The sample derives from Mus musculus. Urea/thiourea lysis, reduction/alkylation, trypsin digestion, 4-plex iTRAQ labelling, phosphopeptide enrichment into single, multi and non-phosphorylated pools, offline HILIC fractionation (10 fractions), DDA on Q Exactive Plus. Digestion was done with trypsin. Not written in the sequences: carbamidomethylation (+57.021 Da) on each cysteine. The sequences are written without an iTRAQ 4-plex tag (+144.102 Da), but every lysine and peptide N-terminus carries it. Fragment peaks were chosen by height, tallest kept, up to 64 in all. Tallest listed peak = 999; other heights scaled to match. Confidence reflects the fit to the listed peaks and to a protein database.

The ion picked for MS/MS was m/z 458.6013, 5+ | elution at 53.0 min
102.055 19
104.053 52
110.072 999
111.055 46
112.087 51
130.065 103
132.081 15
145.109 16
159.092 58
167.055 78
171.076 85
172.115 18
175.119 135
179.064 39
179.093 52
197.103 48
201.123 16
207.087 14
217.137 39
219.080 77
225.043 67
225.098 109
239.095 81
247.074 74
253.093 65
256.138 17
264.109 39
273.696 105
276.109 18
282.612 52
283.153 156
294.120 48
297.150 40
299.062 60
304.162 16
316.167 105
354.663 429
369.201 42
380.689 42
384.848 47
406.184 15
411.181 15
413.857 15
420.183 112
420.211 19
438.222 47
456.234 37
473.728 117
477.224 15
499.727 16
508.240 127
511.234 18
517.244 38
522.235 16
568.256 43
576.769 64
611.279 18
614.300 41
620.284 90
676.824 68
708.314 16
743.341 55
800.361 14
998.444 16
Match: HSSHDMLSHS[+79.9663]WEGNRER, favoured; or HSSHDMLS[+79.9663]HSWEGNRER, outside chance
Measured neutral mass: 2287.970 Da
Fragment matches under the best match: 175.119 = y1, 304.162 = y2, 316.167 = y5^2+, 380.689 = y6^2+, 473.728 = y7^2+, 369.201 = b2, 456.234 = b3, 297.150 = b4^2+, 708.314 = b5, 354.663 = b5^2+, 420.183 = b6^2+, 614.300 = y5-17, 743.341 = y6-17, 508.240 = y8-98^2+, 576.769 = y9-98^2+, 620.284 = y10-98^2+, 676.824 = y11-98^2+, 438.222 = b3-18, 411.181 = b6-18^2+, 511.234 = b8-18^2+, 197.103 = int. SH-28, 201.123 = int. LS, 207.087 = int. SH-18, 219.080 = int. DM-28, 225.098 = int. SH, 247.074 = int. DM, 253.093 = int. HD, 102.055 = imm E, 104.053 = imm M, 110.072 = imm H, 112.087 = imm R-17, 159.092 = imm W, 145.109 = tag ion